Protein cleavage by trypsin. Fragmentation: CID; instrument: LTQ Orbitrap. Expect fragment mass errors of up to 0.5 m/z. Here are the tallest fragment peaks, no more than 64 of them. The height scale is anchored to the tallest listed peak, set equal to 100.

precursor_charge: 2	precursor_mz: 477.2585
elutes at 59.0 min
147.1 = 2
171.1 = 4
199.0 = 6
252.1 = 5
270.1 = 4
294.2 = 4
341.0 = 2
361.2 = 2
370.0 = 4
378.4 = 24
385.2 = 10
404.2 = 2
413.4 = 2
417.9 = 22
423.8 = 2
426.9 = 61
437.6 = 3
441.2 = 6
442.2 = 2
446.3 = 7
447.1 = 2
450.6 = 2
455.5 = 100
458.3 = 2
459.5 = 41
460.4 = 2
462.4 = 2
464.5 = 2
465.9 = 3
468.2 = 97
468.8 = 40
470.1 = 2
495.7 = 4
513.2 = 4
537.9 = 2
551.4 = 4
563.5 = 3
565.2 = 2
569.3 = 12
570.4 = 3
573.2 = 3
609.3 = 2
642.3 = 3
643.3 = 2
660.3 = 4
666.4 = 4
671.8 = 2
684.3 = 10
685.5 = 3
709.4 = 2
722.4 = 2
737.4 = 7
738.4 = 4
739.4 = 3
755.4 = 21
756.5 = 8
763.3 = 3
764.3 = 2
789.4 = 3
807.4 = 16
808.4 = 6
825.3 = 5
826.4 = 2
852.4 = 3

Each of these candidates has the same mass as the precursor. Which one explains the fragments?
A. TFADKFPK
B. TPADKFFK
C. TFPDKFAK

The answer is B. Number of matched b and y ions: 6 for A, 16 for B and 5 for C.

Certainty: secure
Interpreted peaks:
m/z 147.1: y_1
m/z 294.2: y_2
m/z 441.2: y_3
m/z 569.3: y_4
m/z 684.3: y_5
m/z 755.4: y_6
m/z 378.4: y_6 2+
m/z 852.4: y_7
m/z 426.9: y_7 2+
m/z 199.0: b_2
m/z 270.1: b_3
m/z 385.2: b_4
m/z 513.2: b_5
m/z 660.3: b_6
m/z 807.4: b_7
m/z 551.4: y_4-H2O
m/z 666.4: y_5-H2O
m/z 737.4: y_6-H2O
m/z 417.9: y_7-H2O 2+
m/z 252.1: b_3-H2O
m/z 642.3: b_6-H2O
m/z 789.4: b_7-H2O
m/z 171.1: a_2
m/z 468.2: parent-H2O 2+
m/z 442.2: y_3 M+1
m/z 570.4: y_4 M+1
m/z 685.5: y_5 M+1
m/z 756.5: y_6 M+1
m/z 808.4: b_7 M+1